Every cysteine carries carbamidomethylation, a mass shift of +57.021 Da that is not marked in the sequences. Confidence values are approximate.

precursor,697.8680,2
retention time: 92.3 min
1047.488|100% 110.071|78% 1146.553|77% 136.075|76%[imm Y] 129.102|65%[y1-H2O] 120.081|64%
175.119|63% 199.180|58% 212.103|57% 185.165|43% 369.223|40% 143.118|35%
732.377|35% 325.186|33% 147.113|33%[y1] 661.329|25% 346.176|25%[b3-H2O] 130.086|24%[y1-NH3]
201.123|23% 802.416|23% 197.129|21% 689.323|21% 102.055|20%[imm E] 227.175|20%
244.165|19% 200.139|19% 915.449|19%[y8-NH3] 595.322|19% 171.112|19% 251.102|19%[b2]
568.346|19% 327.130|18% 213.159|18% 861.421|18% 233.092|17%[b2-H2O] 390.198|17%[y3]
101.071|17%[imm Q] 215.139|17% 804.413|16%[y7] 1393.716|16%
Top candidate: YSLVQLDSVNEK
Estimated probability: 90%
Explained intensity: 26%; Bonds covered: 4 of 11; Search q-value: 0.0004

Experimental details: Sample source (organism): Schistosoma mansoni. Experimental condition: material: male posterior third (back end); time: adult, 45 days after mouse infection; sex: male. The protein sample was treated with trypsin for digestion.